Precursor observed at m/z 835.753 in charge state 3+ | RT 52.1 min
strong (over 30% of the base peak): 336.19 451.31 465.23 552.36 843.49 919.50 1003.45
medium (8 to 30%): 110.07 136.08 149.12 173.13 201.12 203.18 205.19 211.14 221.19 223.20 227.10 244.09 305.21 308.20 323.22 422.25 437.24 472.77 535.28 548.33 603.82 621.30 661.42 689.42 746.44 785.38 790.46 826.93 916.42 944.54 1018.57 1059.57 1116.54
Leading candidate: (itraq8)-SGVLEEVQDGALSMSYSTATR
Assignment confidence: secure
Mods: an iTRAQ 8-plex tag on the N-terminus
Monoisotopic mass: 2504.2371 Da
Explained intensity: 23%
Precursor neutral mass: 2504.237 Da
Cleavage: one end was not made by the enzyme
Residues whose order the peaks leave open: S1-V3, Q8-A11, S15-Y16, S17-R21
Peak assignments: immonium Y (136.08); DGA internal (244.09); y5 (535.28); b3 (548.33); b4 (661.42); y7 (785.38); b5 (790.46); y8 (916.42); b6 (919.50); y9 (1003.45); b7 (1018.57); y10 (1116.54)

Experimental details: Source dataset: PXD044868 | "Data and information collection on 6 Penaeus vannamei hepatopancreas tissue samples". This one is from Penaeus vannamei. Enzyme: trypsin. The instrument was Q Exactive HF.